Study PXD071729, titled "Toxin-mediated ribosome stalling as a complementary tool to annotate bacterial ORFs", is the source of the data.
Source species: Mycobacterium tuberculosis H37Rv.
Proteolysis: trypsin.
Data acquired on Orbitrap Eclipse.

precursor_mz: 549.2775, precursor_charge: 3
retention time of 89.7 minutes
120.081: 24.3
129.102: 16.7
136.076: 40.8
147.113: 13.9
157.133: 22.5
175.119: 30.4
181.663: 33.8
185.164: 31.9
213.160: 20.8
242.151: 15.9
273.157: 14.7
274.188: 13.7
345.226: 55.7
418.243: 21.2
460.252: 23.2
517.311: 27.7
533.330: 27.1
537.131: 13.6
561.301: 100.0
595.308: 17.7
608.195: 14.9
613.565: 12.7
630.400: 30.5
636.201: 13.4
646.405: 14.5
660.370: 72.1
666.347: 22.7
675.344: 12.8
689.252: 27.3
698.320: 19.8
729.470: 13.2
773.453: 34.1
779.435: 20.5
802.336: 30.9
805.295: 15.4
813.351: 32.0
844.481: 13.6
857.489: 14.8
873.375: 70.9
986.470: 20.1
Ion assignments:
m/z 175.119: y1 +R
m/z 345.226: y3 +GL
m/z 460.252: y4 +D
m/z 561.301: y5 +T
m/z 660.370: y6 +V
m/z 773.453: y7 +L
m/z 689.252: b6
m/z 802.336: b7 +L
m/z 873.375: b8 +A
m/z 185.164: LV-28 internal
m/z 213.160: LV internal
m/z 136.076: Imm-Y
Best match: GHDYTDLALVTDGLR (0.99)
Modifications: none
Explained intensity: 50%
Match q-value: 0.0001
Protein match: Bifunctional enzyme CysN/CysC (cysNC, P9WNM5)
Position in protein: 47-61
Species: Mycobacterium tuberculosis